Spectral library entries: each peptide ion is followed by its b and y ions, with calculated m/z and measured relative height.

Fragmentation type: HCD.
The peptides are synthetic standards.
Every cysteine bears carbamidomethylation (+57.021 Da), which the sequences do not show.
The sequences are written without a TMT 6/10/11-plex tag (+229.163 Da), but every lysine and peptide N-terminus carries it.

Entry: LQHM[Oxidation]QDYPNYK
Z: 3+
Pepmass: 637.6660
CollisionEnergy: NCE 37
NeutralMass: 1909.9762
mz: [304.690,343.254,375.721,376.276,378.207,442.237,457.253,471.313,499.750,539.339,581.282,608.372,653.382,750.435,755.407,913.498,998.493,1028.525,1161.556]
intensity: [66,17,28,47,42,18,3,74,100,49,5,46,41,97,4,12,5,4,1]
ann: ["b3 2+","b1","y4 2+","y1","b4 2+","b5 2+","y5 2+","b2","b6 2+","y2","b7 2+","b3","y3","y4","b4","y5","b6","y6","b7"]

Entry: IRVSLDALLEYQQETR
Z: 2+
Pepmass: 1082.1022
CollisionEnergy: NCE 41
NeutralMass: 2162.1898
mz: [175.119,276.167,343.254,499.355,549.348,605.890,670.411,824.390,913.567,984.604,1097.688,1250.638]
intensity: [87,52,34,20,37,24,44,40,100,21,15,51]
ann: ["y1","y2","b1","b2","b8 2+","b9 2+","b10 2+","y6","b6","b7","b8","y10"]

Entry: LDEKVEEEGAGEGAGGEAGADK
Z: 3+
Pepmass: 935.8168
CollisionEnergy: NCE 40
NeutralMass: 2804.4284
mz: [343.254,376.276,458.281,472.794,491.303,522.329,562.340,586.850,587.324,619.361,651.371,690.398,715.893,744.403,779.922,808.433,819.441,872.954,876.462,901.465,933.484,936.983,944.582,965.494,994.005,1004.521,1043.650,1058.526,1061.542,1094.045,1110.063,1172.693,1174.584,1190.585,1215.587,1247.607,1301.735,1318.644,1375.665,1430.778,1487.799,1504.708,1558.836,1633.750,1744.901]
intensity: [15,100,45,14,25,11,15,27,23,45,25,39,26,36,19,21,8,21,14,24,33,6,12,6,4,9,8,5,23,1,1,9,3,4,2,12,8,3,7,5,4,2,2,1,2]
ann: ["b1","y1","b2","b4 2+","y2","b5 2+","y3","b6 2+","b3","y4","b7 2+","y5","b8 2+","b9 2+","b10 2+","b11 2+","y6","b12 2+","y7","b13 2+","y8","b14 2+","b4","b15 2+","b16 2+","y9","b5","b17 2+","y10","b18 2+","y19 2+","b6","y20 2+","y11","b21 2+","y12","b7","y13","y14","b8","b9","y15","b10","y16","b12"]

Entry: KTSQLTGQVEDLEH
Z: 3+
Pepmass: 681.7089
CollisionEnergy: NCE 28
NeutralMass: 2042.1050
mz: [156.077,285.119,294.218,344.742,388.258,398.203,452.287,508.829,513.230,559.353,587.863,642.273,651.893,701.427,741.341,765.948,823.462,880.004,903.566,926.421,944.525,1016.650,1027.469,1117.698]
intensity: [100,15,2,1,3,8,10,11,4,13,5,2,34,17,1,10,48,12,1,1,24,1,1,1]
ann: ["y1","y2","b1 2+","b2 2+","b3 2+","y3","b4 2+","b5 2+","y4","b6 2+","b7 2+","y5","b8 2+","b9 2+","y6","b10 2+","b11 2+","b12 2+","b4","y8","b13 2+","b5","y9","b6"]

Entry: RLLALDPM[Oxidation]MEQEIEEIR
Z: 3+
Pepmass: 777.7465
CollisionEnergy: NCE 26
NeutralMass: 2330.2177
mz: [175.119,288.203,342.242,398.784,417.246,456.297,504.824,546.288,578.341,659.372,683.477,708.383,710.826,772.412,788.415,796.561,836.934,911.588,916.473,1022.518,1045.516,1176.557,1420.645]
intensity: [5,8,2,2,3,100,5,2,5,5,2,2,4,6,6,2,2,20,8,1,7,7,8]
ann: ["y1","y2","b4 2+","b5 2+","y3","b6 2+","b7 2+","y4","b8 2+","y5","b4","b10 2+","y11 2+","b11 2+","y6","b5","b12 2+","b6","y7","b15 2+","y8","y9","y11"]

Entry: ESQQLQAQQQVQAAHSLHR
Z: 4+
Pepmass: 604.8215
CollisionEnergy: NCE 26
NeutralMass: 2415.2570
mz: [175.119,312.178,325.180,359.213,396.217,425.262,446.245,460.246,509.781,512.294,572.308,573.810,574.303,637.839,649.353,701.869,702.362,720.390,737.387,791.427,801.416,815.446,857.958,919.486,943.505,1014.542,1018.554,1146.613,1274.671,1402.730]
intensity: [15,6,2,8,2,5,16,4,6,16,2,6,53,11,18,10,100,20,39,22,18,24,7,28,8,3,16,10,7,1]
ann: ["y1","y2","y5 2+","b1","y7 2+","y3","b2","y8 2+","y9 2+","y4","y15 3+","y10 2+","b3","y11 2+","y5","y12 2+","b4","y6","y13 2+","y7","y14 2+","b5","y15 2+","y8","b6","b7","y9","y10","y11","y12"]

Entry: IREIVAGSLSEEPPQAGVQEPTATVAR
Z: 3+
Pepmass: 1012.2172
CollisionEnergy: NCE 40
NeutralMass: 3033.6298
mz: [175.119,246.156,250.181,314.703,343.254,345.224,358.208,371.245,420.779,446.272,456.297,484.808,517.309,528.324,536.293,584.866,618.357,628.382,664.352,692.904,712.878,715.410,741.482,757.425,761.405,805.951,840.550,844.452,854.478,911.588,918.507,968.609,972.511,1055.641,1071.579,1128.601,1168.725,1199.638,1255.757,1327.696,1384.800,1424.749,1513.842,1521.802,1650.845]
intensity: [21,6,1,4,9,5,2,2,5,8,5,10,10,38,2,25,6,44,1,32,8,100,5,27,29,12,9,26,2,8,2,9,42,21,15,62,8,59,10,16,27,38,26,23,1]
ann: ["y1","y2","b2 2+","b3 2+","b1","y3","y7 2+","b4 2+","b5 2+","y4","b6 2+","b7 2+","y5","b8 2+","y10 2+","b9 2+","y6","b10 2+","y13 2+","b11 2+","y14 2+","y7","b4","b12 2+","y15 2+","b13 2+","b5","y8","b14 2+","b6","b15 2+","b7","y9","b8","y10","y11","b9","y12","b10","y13","b11","y14","b12","y15","y16"]